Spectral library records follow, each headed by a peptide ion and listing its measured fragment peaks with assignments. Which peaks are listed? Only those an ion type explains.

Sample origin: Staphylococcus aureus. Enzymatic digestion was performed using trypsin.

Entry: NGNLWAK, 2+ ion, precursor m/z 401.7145
84.08	16	K-NH3 immonium
86.10	100	L/I immonium
87.06	38	a1
129.10	22	y1-H2O
130.09	12	y1-NH3
144.08	7	a2
147.11	25	y1
155.05	11	b2-NH3
159.09	17	W immonium
172.07	10	b2
200.14	8	y2-H2O
218.15	34	y2
285.16	5	int(GNL)
404.23	20	y3
517.31	8	y4
Confidence in the match: 0.99

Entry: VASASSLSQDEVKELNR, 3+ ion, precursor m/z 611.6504
131.08	28	int(AS-CO)
143.12	100	a2
159.08	34	int(AS)
171.11	88	b2
175.12	14	y1
240.13	25	b3-H2O
246.11	12	int(SAS)
258.15	24	b3
289.16	16	y2
402.25	25	y3
531.29	29	y4
609.31	88	y10²⁺
659.38	34	y5
665.85	41	y11²⁺
666.36	42	y11²⁺ M+1
709.37	69	y12²⁺
743.88	13	y13-H2O²⁺
752.89	98	y13²⁺
758.45	25	y6
788.40	47	y14²⁺
831.92	84	y15²⁺
858.44	12	y16-H2O²⁺
867.43	35	y16²⁺
887.49	23	y7
1002.52	47	y8
1130.58	32	y9
1217.61	71	y10
Confidence in the match: 0.99

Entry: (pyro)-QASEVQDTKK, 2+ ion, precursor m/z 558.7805
84.05	21	a1
84.08	41	K-NH3 immonium
102.06	23	E immonium
129.10	100	y1-H2O
130.09	38	y1-NH3
147.11	46	y1
155.08	22	a2
252.10	20	b3-H2O
270.11	23	b3
399.15	44	b4
467.74	27	y8²⁺
491.29	49	y4
619.34	63	y5
718.42	64	y6
Confidence in the match: 0.99